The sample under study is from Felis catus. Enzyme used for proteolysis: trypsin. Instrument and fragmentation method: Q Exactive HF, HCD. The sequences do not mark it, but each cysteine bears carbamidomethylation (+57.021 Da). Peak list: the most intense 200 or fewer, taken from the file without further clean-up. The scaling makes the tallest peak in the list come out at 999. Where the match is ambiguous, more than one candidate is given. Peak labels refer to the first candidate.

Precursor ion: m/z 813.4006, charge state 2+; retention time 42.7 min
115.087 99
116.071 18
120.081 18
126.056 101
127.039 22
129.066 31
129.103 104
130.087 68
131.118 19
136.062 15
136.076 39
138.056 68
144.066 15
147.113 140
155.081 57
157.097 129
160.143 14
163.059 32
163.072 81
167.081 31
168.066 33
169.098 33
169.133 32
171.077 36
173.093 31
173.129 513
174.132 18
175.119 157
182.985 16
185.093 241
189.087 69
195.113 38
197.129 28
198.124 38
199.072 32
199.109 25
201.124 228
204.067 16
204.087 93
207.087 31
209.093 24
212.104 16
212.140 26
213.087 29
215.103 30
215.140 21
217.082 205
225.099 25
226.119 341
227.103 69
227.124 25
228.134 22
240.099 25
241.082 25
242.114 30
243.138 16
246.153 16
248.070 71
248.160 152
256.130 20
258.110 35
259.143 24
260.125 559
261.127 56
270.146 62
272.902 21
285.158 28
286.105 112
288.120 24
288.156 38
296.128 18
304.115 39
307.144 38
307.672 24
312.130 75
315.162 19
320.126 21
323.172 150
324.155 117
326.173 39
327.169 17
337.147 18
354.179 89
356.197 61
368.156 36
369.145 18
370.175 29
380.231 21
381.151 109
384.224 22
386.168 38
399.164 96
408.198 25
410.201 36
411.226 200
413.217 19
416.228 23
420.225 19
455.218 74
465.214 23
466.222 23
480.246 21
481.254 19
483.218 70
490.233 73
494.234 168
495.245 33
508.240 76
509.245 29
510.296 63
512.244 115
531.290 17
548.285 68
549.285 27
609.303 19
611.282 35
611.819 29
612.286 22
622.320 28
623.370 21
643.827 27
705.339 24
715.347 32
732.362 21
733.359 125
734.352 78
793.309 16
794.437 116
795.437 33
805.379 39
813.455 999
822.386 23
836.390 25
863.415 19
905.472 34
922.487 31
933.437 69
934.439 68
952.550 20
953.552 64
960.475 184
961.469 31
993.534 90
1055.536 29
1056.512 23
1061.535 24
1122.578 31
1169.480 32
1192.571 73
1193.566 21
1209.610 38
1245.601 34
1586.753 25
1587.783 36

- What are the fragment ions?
  y1 +K = 147.113 | y2 +T = 248.160 | y3 +Y = 411.226 | y4 +V = 510.296 | y5 +L = 623.370 | y7 +GN = 794.437 | y9 +AQ = 993.534 | y10 +E = 1122.578 | y11 +S = 1209.610 | b2 +SI = 201.124 | b3 +S = 288.156 | y1-H2O = 129.103 | y1-NH3 = 130.087 | y8-NH3 = 905.472 | y11-NH3 = 1192.571 | b3-H2O = 270.146 | a2 = 173.129 | int GNL = 285.158 | int SES-H2O = 286.105 | int SEA = 288.120 | int SES = 304.115 | int GNLV = 384.224 | int EAQG = 386.168 | int QGNL = 413.217 | Y immonium = 136.076 | a2 13C = 174.132 | y7 13C = 795.437 | y11-NH3 13C = 1193.566

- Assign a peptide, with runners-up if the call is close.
  SISESEAQGNLVYTK
Confidence: very high, 99%